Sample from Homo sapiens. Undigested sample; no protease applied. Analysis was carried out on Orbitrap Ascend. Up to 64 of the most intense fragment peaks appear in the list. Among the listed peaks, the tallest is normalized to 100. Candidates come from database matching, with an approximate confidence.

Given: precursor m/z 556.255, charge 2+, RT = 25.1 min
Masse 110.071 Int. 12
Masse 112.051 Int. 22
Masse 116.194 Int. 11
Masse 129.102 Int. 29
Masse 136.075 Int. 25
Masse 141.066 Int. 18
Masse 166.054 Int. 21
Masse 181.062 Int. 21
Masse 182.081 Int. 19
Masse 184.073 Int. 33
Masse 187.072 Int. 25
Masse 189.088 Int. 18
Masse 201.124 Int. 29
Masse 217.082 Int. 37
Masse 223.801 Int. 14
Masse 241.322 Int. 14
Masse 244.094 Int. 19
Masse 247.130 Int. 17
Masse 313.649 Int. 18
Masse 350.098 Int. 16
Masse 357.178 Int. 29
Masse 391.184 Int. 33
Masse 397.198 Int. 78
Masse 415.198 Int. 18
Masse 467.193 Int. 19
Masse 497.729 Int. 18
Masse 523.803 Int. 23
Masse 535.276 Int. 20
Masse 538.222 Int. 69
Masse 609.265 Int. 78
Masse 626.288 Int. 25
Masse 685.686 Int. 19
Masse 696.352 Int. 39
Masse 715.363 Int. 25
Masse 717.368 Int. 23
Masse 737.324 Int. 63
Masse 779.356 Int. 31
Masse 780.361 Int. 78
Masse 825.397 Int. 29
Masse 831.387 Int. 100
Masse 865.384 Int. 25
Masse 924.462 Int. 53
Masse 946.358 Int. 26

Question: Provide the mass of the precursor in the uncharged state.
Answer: In daltons, 1110.495, from (m/z − 1.00728) × 2.

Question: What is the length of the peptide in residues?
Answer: It has 10 residues.

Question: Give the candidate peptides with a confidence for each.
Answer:
  AEHEAAQQDL (confident)

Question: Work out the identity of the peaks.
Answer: imm. H = 110.07, y2 = 247.13, y3-H2O = 357.18, b4 = 467.19, b5 = 538.22, b6 = 609.27, b7 = 737.32, b8 = 865.38

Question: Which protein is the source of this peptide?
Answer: Kinectin (KTN1, Q86UP2), residues 509 to 518.

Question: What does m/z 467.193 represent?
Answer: That's b4 at m/z 467.193, in other words the first 4 residues (AEHE), charge 1+.